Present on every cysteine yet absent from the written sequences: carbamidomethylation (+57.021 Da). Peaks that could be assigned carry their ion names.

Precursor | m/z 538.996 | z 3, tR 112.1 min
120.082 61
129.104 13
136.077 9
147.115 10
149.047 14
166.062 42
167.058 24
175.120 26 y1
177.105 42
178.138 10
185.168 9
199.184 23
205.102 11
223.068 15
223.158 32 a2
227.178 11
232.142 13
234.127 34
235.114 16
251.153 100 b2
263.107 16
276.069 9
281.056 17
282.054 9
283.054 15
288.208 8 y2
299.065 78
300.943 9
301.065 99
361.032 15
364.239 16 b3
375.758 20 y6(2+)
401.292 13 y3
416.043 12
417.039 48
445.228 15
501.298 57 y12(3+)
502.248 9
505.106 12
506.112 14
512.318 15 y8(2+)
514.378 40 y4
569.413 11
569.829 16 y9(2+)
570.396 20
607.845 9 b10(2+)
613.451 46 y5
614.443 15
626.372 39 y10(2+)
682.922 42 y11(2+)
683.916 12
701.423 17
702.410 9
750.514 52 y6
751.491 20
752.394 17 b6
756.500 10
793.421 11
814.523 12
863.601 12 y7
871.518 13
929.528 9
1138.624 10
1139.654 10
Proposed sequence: LHLLDCIHVLLIR
ID confidence: 0.99
Calculated monoisotopic mass: 1613.9440 Da; Bond coverage: 12 of 12; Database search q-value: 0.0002; Protein match: Nuclear pore complex protein Nup155 (NUP155, O75694); Location: 1321-1333; Peptide ends: one end was not made by the enzyme; Order not fixed by the main ion series: none

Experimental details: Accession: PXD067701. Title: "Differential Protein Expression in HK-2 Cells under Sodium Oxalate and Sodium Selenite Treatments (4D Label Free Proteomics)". Source species: Homo sapiens. Conditions of this sample: strain: HK-2; material: cells. Digestion was done with trypsin. Fragmentation by HCD; spectra measured on Q Exactive.